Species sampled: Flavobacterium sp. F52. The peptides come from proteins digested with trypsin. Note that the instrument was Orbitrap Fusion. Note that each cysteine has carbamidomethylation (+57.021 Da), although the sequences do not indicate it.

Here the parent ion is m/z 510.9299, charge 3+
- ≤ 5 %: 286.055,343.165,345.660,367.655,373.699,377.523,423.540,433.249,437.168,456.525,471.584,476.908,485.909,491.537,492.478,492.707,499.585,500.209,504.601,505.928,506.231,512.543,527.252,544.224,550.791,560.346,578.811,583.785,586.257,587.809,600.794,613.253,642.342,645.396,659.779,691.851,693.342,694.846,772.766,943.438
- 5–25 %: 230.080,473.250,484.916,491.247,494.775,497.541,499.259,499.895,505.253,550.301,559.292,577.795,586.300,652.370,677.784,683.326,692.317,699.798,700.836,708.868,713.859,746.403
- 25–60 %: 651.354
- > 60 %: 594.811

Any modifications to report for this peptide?
No modifications to list.

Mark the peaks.
230.080 is b2 | 343.165 is b3 | 373.699 is y7^2+ | 494.775 is y9^2+ | 505.253 is parent-NH3^3+ | 550.301 is y10-H2O^2+ | 550.791 is y10-NH3^2+ | 559.292 is y10^2+ | 560.346 is y5 | 586.300 is y11-NH3^2+ | 594.811 is y11^2+ | 642.342 is y12-H2O^2+ | 651.354 is y12^2+ | 708.868 is y13^2+ | 746.403 is y7

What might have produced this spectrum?
NDIAENKGEKGEVK
Assignment confidence: 0.99

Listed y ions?
y5, y7, y9, y10, y11, y12 and y13.